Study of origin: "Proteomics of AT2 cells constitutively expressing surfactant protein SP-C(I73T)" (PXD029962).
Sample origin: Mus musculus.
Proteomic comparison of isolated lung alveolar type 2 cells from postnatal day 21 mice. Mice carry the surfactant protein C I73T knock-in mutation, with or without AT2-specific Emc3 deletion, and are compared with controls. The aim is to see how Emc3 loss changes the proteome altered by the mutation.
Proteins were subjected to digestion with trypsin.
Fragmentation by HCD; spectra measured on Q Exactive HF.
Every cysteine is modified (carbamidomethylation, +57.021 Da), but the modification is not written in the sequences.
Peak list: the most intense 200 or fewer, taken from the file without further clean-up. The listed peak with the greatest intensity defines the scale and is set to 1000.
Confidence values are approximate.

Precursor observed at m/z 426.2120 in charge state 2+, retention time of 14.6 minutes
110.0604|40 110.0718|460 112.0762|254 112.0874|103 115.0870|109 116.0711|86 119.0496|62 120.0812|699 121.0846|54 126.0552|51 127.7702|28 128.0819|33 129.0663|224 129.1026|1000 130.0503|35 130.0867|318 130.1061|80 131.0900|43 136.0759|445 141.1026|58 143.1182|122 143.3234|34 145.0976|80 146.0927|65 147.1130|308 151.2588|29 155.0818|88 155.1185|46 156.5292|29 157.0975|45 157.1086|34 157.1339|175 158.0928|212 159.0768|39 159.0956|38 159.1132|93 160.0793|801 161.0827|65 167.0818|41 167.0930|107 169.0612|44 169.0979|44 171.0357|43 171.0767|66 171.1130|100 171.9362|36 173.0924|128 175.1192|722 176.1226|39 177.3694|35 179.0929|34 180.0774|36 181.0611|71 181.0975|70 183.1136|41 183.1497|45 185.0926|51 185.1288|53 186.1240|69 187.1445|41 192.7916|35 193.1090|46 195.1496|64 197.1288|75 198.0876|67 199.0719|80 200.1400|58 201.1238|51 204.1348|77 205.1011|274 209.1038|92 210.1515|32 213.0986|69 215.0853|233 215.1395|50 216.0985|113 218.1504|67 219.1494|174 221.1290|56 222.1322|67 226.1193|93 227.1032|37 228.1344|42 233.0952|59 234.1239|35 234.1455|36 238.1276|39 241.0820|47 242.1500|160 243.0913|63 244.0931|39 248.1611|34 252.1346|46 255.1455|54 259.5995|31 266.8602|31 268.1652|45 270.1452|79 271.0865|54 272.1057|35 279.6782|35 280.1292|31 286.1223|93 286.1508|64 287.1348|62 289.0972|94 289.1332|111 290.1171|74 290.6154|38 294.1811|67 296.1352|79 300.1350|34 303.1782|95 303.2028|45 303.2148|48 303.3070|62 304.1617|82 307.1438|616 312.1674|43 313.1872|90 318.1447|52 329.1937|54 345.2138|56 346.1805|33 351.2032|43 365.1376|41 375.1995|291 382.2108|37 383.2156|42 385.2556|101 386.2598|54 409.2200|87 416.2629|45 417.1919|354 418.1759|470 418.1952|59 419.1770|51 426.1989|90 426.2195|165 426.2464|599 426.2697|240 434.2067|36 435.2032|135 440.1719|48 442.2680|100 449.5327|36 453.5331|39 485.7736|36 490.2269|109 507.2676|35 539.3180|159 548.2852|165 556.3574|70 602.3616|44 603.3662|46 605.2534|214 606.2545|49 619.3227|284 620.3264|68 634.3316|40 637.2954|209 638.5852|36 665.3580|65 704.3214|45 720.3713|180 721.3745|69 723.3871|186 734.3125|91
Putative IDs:
1) MTAIQCK (99%)
PTMs: only the fixed ones
Theoretical neutral mass: 850.4041 Da
Source protein: Transcriptional regulator ATRX (Atrx, Q61687)
Protein positions: 1824-1830
Taxon: Mus musculus
Precursor neutral mass: 850.409 Da
Peak labels:
129.1026: y1-H2O
307.1438: y2
418.1759: y3-NH3
417.1919: y3-H2O
130.0867: y1-NH3
147.1130: y1
619.3227: y5
205.1011: a2
215.0853: b2-H2O
720.3713: y6
548.2852: y4
435.2032: y3
289.1332: y2-H2O
286.1223: b3-H2O
313.1872: internal AIQ
130.1061: y1-H2O M+1
290.1171: y2-NH3
721.3745: y6 M+1
620.3264: y5 M+1
233.0952: b2
418.1952: y3-H2O M+1
419.1770: y3-NH3 M+1
131.0900: y1-NH3 M+1